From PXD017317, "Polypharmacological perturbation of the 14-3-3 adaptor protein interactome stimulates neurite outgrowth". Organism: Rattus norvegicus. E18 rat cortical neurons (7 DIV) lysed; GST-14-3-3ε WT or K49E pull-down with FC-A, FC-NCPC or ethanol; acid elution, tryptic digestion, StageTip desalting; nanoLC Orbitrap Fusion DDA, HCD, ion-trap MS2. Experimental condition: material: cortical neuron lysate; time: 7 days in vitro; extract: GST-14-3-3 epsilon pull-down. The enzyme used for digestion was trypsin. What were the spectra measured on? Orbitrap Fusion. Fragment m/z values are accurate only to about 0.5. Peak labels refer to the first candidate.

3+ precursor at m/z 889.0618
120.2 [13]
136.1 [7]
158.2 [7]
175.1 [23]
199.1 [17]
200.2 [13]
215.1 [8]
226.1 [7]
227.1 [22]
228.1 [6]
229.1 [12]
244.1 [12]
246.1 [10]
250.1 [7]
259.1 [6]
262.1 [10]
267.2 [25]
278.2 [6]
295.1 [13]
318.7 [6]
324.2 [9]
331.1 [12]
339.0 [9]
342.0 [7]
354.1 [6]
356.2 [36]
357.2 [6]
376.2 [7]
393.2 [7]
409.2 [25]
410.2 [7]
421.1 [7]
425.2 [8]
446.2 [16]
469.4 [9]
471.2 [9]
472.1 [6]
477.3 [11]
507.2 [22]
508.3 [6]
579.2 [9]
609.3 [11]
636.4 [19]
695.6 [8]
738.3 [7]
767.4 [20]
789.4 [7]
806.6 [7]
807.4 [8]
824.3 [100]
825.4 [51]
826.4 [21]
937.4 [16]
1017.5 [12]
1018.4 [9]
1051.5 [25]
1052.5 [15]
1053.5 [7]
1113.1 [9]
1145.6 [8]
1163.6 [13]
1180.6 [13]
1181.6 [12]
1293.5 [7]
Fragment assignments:
  175.1 y1 +R
  246.1 y2 +A
  393.2 y3 +F
  507.2 y4 +N
  636.4 y5 +E
  318.7 y5^2
  767.4 y6 +M
  824.3 y7 +G
  937.4 y8 +L
  469.4 y8^2
  1051.5 y9 +N
  1180.6 y10 +E
  1293.5 y11 +L
  295.1 b2 +FF
  409.2 b3 +N
  789.4 b6 +YC(cam)G
  1017.5 b8 +LD
  158.2 y1-17
  229.1 y2-17
  376.2 y3-17
  1163.6 y10-17
  267.2 a2
  136.1 Imm-Y
  410.2 b3 13C
  508.3 y4 13C
  825.4 y7 13C
  1018.4 b8 13C
  1052.5 y9 13C
  1181.6 y10 13C
Top hit: FFNYC(cam)GLDPEELENLGMENFAR
Est. probability: 0.99
Matched intensity: 58%; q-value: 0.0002; Source protein: Protein FAM110B (Fam110b, Q5BJX5); Protein positions: 273-294; Species: Rattus norvegicus; Precursor neutral mass: 2664.164 Da